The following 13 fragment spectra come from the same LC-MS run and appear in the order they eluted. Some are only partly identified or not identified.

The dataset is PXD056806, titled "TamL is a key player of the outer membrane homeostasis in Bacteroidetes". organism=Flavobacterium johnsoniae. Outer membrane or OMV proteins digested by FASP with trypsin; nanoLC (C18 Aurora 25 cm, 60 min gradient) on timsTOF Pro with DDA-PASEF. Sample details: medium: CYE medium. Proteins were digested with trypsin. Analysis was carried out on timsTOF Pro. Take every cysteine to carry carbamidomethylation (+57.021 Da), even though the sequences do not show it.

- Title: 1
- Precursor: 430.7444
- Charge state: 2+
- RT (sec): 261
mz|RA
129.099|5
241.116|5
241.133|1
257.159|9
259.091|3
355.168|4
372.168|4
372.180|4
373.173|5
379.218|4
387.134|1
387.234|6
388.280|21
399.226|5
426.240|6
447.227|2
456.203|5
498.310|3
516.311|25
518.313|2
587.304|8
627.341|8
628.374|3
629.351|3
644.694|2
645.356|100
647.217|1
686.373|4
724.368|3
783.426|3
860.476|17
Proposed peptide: SKEELVR (high, 99%)
Monoisotopic mass: 859.4763 Da | Mass error: -2.4 ppm | Backbone bonds with an ion: 5 of 6 | Termini: one end was not made by the enzyme
Peaks accounted for:
mz,ion
645.356,y5
516.311,y4
257.159,y2-NH3
627.341,y5-H2O
587.304,b5
387.234,y6^2
456.203,b4-H2O
686.373,b6
372.180,internal-EEL
259.091,internal-EE
498.310,y4-H2O

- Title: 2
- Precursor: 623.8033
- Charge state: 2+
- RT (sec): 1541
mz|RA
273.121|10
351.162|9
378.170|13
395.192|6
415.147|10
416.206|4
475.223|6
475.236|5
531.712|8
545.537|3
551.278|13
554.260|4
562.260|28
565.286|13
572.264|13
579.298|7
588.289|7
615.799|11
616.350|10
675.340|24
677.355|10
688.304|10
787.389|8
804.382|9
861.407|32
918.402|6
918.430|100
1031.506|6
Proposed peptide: AGSLGGELSDNAR (high, 99%)
Monoisotopic mass: 1245.5949 Da | Mass error: -2.3 ppm | Backbone bonds with an ion: 8 of 12 | Termini: one end was not made by the enzyme
Peaks accounted for:
mz,ion
918.430,y9
861.407,y8
562.260,y5
675.340,y6
572.264,b7
804.382,y7
588.289,y12^2
1031.506,y10
475.223,y4
554.260,b7-H2O

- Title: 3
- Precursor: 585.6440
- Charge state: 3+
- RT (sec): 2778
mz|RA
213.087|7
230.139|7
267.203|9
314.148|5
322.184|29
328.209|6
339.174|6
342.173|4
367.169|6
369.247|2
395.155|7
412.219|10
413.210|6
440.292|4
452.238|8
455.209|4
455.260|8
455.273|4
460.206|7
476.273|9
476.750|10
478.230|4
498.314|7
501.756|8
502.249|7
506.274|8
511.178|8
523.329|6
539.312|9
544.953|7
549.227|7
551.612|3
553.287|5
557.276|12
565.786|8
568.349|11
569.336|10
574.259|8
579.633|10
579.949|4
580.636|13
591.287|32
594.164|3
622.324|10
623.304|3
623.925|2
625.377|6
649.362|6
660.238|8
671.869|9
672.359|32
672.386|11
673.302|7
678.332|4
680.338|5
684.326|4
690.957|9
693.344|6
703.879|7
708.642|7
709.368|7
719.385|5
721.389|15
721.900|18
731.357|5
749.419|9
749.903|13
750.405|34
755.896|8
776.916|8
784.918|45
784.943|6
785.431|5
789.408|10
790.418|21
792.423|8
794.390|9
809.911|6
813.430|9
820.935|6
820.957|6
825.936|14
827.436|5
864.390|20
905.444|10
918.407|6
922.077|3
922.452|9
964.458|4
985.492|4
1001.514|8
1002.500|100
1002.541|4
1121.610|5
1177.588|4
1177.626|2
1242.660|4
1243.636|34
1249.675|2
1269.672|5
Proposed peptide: NAAGVVIQPN(deam)AKPGDFR (high, 99%)
Monoisotopic mass: 1753.9111 Da | Mass error: -0.5 ppm | Backbone bonds with an ion: 13 of 16
Peaks accounted for:
mz,ion
1002.500,y9
1243.636,y11
591.287,y5
322.184,y2
790.418,y7
721.389,y13^2
749.903,y14^2
557.276,y10-NH3^2
412.219,internal-PN(deam)AK
622.324,y11^2
579.633,precursor-H2O^3
905.444,y8
671.869,y12^2
565.786,y10^2
776.916,y15-NH3^2
501.756,y9^2
574.259,y5-NH3
625.377,b7
413.210,b5
820.935,y16^2
314.148,b4
719.385,y6
785.431,y15^2
985.492,y9-NH3
369.247,internal-GVVI

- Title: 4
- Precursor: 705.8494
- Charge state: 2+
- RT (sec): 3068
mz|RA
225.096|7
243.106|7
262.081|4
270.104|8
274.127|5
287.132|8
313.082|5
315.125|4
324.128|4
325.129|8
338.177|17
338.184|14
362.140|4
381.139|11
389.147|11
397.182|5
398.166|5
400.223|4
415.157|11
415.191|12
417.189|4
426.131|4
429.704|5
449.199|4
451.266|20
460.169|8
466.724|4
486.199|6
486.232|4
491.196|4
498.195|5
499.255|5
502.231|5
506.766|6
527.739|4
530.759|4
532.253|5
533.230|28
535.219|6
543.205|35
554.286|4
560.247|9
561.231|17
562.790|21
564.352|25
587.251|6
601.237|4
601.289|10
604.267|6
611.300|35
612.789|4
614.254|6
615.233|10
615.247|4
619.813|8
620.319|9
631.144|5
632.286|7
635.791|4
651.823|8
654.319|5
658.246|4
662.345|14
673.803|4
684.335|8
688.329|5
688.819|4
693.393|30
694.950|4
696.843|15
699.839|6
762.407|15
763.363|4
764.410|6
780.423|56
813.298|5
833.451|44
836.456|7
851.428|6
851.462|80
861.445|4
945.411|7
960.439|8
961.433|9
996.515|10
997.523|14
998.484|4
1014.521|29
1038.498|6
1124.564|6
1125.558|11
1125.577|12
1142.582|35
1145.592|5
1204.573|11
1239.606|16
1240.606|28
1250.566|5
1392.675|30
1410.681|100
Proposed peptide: T(-h2o)ANQYASELIYR (low, 50%) or TANQYAS(-h2o)ELIYR (very low, 10%)
Localization is not certain.
Peaks accounted for, assuming the first:
mz,ion
851.462,y7
780.423,y6
833.451,y7-H2O
1142.582,y9
693.393,y5
1014.521,y8
564.352,y4
562.790,y9-H2O^2
451.266,y3
1239.606,y10-NH3
696.843,precursor-H2O^2
762.407,y6-H2O
338.184,y2
1125.558,y9-NH3
996.515,y8-H2O
620.319,y10-H2O^2 13C
560.247,b5
960.439,b9
619.813,y10-H2O^2
614.254,b6-NH3
1124.564,y9-H2O
397.182,b4
532.253,a5
499.255,y8-NH3^2

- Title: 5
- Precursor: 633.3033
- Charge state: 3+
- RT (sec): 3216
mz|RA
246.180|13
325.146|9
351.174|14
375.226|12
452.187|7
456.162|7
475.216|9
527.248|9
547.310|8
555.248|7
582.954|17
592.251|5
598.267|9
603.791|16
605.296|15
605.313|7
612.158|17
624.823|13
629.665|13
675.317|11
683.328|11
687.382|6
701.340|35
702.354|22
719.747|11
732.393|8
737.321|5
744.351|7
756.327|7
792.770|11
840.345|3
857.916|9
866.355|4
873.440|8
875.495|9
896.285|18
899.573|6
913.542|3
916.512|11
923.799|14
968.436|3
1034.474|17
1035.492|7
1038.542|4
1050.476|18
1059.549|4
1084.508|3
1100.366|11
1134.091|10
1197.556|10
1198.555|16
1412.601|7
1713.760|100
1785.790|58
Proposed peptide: LADN(deam)GAHALGEFPGGDEVK (medium, 70%)
Peaks accounted for:
mz,ion
1713.760,y17
701.340,y7
1050.476,b11
1034.474,y10
351.174,y7^2
246.180,y2
375.226,y3
683.328,y7-H2O
1197.556,b12

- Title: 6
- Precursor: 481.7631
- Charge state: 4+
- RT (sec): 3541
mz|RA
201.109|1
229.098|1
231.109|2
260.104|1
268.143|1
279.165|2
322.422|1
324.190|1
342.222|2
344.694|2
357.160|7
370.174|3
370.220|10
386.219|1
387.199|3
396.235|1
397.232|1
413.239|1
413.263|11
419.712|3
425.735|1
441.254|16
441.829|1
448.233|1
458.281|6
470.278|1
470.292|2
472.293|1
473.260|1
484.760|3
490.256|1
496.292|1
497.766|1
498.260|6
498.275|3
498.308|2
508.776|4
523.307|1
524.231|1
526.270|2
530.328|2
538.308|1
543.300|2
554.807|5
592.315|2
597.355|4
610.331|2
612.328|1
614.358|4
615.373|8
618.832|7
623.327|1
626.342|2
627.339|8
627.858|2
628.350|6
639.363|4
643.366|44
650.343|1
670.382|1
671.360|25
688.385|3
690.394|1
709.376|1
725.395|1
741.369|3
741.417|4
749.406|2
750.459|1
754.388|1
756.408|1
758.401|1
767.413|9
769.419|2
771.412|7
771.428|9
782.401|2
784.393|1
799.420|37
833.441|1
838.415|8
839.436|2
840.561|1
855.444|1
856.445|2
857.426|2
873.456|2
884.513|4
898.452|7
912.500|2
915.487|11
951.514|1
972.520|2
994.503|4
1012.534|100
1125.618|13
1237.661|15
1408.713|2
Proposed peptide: RVGGAT(-h2o)FQIPMQIRPDR (fairly high, 90%)
Monoisotopic mass: 1923.0261 Da | Mass error: -1.5 ppm | Backbone bonds with an ion: 8 of 16
Peaks accounted for:
mz,ion
1012.534,y8
643.366,a7
799.420,b8
671.360,b7
441.254,b5
1125.618,y9
413.263,a5
915.487,y7
370.220,b4
767.413,y6-NH3
771.428,a8
627.339,y10^2
898.452,y7-NH3
357.160,internal-PMQ
618.832,y10-NH3^2
498.260,y8-NH3^2
554.807,y9-NH3^2
639.363,y5-NH3
884.513,a9
387.199,y3
370.174,y3-NH3
342.222,a4
626.342,internal-PMQIR
912.500,b9
769.419,b14^2
526.270,y4-NH3
543.300,y4
782.401,b8-NH3
260.104,internal-MQ
497.766,y8-H2O^2
229.098,internal-PM

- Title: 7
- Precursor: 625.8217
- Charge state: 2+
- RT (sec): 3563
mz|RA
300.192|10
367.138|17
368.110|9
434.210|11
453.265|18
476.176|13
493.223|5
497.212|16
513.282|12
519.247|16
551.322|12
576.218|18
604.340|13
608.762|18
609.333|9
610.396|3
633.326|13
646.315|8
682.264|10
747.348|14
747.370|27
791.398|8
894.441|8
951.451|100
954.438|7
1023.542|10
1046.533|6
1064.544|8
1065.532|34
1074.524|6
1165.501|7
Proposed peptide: SVIGFDINETR (high, 99%)
Monoisotopic mass: 1249.6303 Da | Mass error: -1.1 ppm | Backbone bonds with an ion: 5 of 10 | Termini: one end was not made by the enzyme
Peaks accounted for:
mz,ion
951.451,y8
747.370,y6
519.247,y4
300.192,b3
894.441,y7
1064.544,y9
1046.533,y9-H2O

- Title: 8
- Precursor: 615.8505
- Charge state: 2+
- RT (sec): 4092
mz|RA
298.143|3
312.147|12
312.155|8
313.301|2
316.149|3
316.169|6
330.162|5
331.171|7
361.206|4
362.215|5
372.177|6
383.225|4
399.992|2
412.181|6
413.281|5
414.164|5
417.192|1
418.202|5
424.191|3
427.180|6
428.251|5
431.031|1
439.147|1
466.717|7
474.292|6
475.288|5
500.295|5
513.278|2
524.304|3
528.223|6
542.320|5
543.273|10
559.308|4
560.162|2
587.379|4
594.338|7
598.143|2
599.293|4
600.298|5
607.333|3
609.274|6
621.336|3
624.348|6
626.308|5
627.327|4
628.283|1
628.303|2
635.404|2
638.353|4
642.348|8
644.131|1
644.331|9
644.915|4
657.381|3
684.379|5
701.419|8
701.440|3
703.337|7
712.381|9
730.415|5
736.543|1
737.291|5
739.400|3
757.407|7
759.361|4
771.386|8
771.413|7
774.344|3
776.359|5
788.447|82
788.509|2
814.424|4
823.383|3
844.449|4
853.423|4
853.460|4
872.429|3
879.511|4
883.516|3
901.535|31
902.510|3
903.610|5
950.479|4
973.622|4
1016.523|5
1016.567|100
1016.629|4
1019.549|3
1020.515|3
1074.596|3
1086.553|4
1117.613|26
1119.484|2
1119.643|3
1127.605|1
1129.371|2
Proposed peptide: LTDISNIIN(deam)VK (fairly high, 95%)
Monoisotopic mass: 1229.6867 Da | Mass error: -0.2 ppm | Backbone bonds with an ion: 8 of 10
Peaks accounted for:
mz,ion
1016.567,y9
788.447,y7
901.535,y8
1117.613,y10
644.331,b6
312.155,b3-H2O
701.419,y6
771.413,y7-NH3
757.407,b7
474.292,y4
330.162,b3
428.251,internal-ISNI
626.308,b6-H2O
684.379,y6-NH3
559.308,y10^2
361.206,y3
587.379,y5
853.460,b8-NH3
316.149,internal-DIS
739.400,b7-H2O
607.333,precursor-NH3^2
883.516,y8-H2O

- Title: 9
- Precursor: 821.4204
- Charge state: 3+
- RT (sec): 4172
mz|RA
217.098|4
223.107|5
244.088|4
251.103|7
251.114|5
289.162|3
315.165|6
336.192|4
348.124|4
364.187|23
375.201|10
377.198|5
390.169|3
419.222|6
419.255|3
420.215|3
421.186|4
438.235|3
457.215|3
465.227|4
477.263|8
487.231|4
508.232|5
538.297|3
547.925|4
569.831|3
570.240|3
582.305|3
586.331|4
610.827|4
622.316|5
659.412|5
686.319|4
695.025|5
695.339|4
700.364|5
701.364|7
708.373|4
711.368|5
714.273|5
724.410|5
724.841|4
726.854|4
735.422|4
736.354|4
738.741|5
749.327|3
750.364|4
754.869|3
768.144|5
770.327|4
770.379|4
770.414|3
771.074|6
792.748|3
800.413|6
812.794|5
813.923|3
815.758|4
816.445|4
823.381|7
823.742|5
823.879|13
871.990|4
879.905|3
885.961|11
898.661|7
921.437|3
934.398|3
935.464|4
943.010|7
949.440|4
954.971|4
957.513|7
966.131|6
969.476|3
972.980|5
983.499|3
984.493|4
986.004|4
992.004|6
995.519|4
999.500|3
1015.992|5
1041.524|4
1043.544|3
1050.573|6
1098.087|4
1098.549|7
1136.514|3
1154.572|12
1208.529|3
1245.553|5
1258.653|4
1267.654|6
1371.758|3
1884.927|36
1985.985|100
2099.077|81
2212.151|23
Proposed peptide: SYILTDGENVIQTAEKNPISNR (low, 55%)
Peaks accounted for:
mz,ion
1985.985,y18
2099.077,y19
1884.927,y17
2212.151,y20
364.187,b3
477.263,b4
957.513,y8
251.103,b2
315.165,internal-ISN
223.107,a2
700.364,y6
750.364,b7
336.192,a3
984.493,y18-H2O^2
1041.524,y19-NH3^2
815.758,precursor-NH3^3
586.331,y5
289.162,y2

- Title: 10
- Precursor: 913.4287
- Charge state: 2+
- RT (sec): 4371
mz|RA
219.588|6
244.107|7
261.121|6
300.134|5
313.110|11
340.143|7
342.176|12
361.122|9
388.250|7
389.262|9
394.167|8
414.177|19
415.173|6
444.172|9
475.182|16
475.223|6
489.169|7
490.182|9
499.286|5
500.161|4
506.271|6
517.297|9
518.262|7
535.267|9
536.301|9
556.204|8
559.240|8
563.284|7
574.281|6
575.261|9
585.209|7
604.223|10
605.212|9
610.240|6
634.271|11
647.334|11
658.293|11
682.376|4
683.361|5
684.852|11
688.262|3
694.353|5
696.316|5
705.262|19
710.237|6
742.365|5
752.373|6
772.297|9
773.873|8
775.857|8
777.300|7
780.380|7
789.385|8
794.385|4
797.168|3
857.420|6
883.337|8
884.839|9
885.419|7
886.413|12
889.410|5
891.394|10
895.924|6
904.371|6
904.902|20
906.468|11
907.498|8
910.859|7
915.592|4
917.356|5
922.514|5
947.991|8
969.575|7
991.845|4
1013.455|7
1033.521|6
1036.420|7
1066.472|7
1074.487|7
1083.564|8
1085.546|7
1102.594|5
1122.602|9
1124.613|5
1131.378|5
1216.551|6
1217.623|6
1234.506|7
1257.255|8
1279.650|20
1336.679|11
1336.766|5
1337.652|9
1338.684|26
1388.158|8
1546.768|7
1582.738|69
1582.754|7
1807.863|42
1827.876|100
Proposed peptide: GWN(deam)MGGTAQELYEAGIK (fairly high, 95%)
Monoisotopic mass: 1824.8353 Da | Mass error: +4.2 ppm | Backbone bonds with an ion: 8 of 16
Peaks accounted for:
mz,ion
1582.738,y15
1279.650,y12
904.902,precursor-NH3^2
705.262,b7
1336.679,y13
604.223,b6
490.182,b4
517.297,y5
388.250,y4
244.107,b2
904.371,b9
1033.521,y9-NH3
499.286,y5-H2O

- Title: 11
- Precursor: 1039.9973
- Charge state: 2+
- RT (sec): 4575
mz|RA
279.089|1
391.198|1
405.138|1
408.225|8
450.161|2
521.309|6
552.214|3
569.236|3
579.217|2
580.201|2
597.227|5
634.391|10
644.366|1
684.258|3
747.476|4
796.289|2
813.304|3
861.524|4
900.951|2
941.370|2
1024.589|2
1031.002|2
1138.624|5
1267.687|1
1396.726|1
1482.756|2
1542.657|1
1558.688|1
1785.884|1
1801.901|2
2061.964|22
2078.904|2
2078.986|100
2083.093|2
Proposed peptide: YN(deam)GNFSEQNYNLLLNFK (fairly high, 95%)
Monoisotopic mass: 2077.9745 Da | Mass error: +2.7 ppm | Backbone bonds with an ion: 12 of 16
Peaks accounted for:
mz,ion
2078.986,precursor
634.391,y5
408.225,y3
521.309,y4
597.227,b5
1138.624,y9
861.524,y7
747.476,y6
569.236,a5
684.258,b6
813.304,b7
1024.589,y8
1482.756,y12
579.217,b5-H2O
941.370,b8
900.951,y15^2
450.161,b4
1031.002,precursor-H2O^2
796.289,b7-NH3
580.201,b5-NH3
1558.688,b13
391.198,y3-NH3

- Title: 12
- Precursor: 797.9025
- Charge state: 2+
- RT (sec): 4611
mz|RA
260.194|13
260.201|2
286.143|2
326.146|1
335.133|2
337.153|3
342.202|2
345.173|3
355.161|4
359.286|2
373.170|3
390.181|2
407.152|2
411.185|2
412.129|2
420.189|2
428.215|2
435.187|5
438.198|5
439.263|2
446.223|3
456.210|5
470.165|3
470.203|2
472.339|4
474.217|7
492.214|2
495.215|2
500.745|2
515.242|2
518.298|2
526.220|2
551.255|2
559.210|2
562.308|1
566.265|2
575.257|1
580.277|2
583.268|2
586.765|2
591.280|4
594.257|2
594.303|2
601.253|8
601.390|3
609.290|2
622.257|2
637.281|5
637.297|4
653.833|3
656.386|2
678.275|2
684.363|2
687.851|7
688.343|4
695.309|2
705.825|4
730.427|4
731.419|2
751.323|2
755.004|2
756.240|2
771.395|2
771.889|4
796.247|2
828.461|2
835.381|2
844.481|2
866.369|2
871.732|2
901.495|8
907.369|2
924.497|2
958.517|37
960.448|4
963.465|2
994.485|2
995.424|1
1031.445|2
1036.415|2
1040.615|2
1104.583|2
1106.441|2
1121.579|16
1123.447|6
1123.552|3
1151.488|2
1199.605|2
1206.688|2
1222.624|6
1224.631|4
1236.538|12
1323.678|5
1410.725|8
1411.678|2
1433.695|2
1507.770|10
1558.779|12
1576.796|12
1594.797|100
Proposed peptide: SPSTTYGGNEELVLK (high, 99%)
Monoisotopic mass: 1593.7886 Da | Mass error: +1.1 ppm | Backbone bonds with an ion: 12 of 14 | Termini: one end was not made by the enzyme
Peaks accounted for:
mz,ion
1594.797,precursor
958.517,y9
1121.579,y10
260.194,y2
1236.538,b12
1507.770,y14
901.495,y8
474.217,b5
1123.447,b11
1222.624,y11
456.210,b5-H2O
637.281,b6
1323.678,y12
355.161,b4-H2O
730.427,y6
601.390,y5
653.833,y12-NH3^2
345.173,a4
446.223,a5
373.170,b4
751.323,b8
609.290,a6
844.481,y7
342.202,internal-ELV

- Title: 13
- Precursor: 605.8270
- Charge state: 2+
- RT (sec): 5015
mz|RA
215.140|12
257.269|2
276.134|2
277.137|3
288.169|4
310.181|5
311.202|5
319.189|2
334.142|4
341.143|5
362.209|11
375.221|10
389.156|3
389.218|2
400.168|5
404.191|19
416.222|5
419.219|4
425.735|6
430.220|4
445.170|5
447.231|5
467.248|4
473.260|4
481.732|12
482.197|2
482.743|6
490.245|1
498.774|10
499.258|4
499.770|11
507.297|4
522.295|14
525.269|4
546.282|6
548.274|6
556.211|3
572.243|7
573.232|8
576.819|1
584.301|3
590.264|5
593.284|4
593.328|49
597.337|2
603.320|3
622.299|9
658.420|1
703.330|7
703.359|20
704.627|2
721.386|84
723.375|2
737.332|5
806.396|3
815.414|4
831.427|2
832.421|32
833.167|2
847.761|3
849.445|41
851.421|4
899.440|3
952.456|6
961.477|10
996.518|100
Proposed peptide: TLFQQAFDLK (high, 99%)
Monoisotopic mass: 1209.6394 Da | Mass error: +0.1 ppm | Backbone bonds with an ion: 6 of 9 | Termini: one end was not made by the enzyme
Peaks accounted for:
mz,ion
996.518,y8
721.386,y6
593.328,y5
849.445,y7
832.421,y7-NH3
404.191,internal-FQQ
522.295,y4
215.140,b2
362.209,b3
375.221,y3
416.222,y7-H2O^2
334.142,internal-AFD
276.134,internal-FQ
831.427,y7-H2O
389.218,internal-LFQ
490.245,y8-NH3^2